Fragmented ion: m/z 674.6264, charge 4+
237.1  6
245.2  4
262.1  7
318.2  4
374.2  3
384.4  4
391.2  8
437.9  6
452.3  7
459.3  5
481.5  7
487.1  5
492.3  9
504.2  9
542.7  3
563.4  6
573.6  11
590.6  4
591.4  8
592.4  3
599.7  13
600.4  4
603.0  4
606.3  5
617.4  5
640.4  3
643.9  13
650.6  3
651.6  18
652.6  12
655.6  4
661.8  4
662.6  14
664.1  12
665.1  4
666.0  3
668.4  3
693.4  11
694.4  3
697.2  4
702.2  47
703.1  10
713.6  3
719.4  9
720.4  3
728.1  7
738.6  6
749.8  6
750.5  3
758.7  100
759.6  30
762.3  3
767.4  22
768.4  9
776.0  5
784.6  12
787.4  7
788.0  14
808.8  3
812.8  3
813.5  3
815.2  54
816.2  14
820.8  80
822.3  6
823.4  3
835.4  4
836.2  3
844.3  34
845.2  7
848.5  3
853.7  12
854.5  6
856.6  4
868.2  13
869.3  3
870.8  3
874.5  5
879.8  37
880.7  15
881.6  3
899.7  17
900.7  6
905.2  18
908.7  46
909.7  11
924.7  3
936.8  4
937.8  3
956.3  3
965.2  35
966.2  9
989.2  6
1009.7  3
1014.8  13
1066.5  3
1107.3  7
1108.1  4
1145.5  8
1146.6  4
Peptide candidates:
* HVVFGQVIEGLNVVKDIEKVGSGSGK (prob. 0.99)
Formula: C120H199N33O37; Precursor error: +2.2 ppm; Share of listed intensity explained: 50%; Backbone bonds with an ion: 14 of 25; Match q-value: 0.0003; Precursor neutral mass: 2694.476 Da; Residues whose order the peaks leave open: V3-Q6, V13-D16, G21-K26
Interpreted peaks: b2 (237.1), b3-H2O (318.2), y6 (492.3), y7 (591.4), y7 13C (592.4), b6 (668.4), y14++ (702.2), y8 (719.4), y8 13C (720.4), y15++ (758.7), b7 (767.4), b7 13C (768.4), y16++ (815.2), y24+++ (820.8), y17++ (844.3), y9 (848.5), y25+++ (853.7), b16++ (868.2), y18-H2O++ (899.7), y18++ (908.7), y19++ (965.2), b9 (1009.7), y20++ (1014.8), b10 (1066.5)

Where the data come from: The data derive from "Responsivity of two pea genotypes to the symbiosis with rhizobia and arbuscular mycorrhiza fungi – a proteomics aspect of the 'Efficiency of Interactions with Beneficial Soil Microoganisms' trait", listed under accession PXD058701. The sample comes from Lathyrus oleraceus. The sample: strain: k-3358 (low responsive); material: root; treatment: non-inoculated control; time: 4 weeks growth; medium: non-sterile soil. The protein sample was treated with trypsin for digestion. Precursors were fragmented using CID; instrument: LTQ Orbitrap. Expect fragment mass errors of up to 0.5 m/z.